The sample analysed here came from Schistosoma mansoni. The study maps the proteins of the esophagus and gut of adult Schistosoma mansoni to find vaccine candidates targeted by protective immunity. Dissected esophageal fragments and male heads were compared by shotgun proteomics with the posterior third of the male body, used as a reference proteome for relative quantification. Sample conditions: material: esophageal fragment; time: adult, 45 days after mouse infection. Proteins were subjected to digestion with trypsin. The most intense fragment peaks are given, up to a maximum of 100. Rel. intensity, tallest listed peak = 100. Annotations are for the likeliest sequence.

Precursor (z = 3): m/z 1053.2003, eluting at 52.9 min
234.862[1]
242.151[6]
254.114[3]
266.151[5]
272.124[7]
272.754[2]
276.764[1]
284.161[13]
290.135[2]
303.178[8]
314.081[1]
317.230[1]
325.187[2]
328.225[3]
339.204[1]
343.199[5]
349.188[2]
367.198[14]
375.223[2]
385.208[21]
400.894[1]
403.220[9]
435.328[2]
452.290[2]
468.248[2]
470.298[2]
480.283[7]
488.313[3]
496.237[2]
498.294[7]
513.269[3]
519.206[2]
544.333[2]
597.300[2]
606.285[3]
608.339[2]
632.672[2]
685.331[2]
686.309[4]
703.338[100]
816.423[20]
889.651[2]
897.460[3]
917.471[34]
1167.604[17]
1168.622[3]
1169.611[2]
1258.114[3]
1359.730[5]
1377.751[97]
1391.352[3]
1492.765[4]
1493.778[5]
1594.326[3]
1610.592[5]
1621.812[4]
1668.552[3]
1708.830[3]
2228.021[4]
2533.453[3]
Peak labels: 703.338 y6; 1377.751 y12; 917.471 y8; 385.208 b4-H2O; 816.423 y7; 1167.604 y10; 284.161 b3-H2O; 403.220 b4; 303.178 y2; 498.294 b5-H2O; 272.124 PSS internal; 242.151 IQ internal; 343.199 TIQ internal; 1359.730 y12-H2O; 686.309 y6-NH3; 254.114 PSS-H2O internal; 606.285 y5; 375.223 a4; 685.331 y6-H2O; 290.135 TST internal; 325.187 TIQ-H2O internal
Possible peptides:
1. LTSTIQTSTITDSTSQDPILHTIPSSEQR - probable, 90%
PTMs: none | Molecular formula: C132H221N37O52 | Calculated monoisotopic mass: 3156.5786 Da | Intensity explained: 76% | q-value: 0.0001 | Protein's organism: Schistosoma mansoni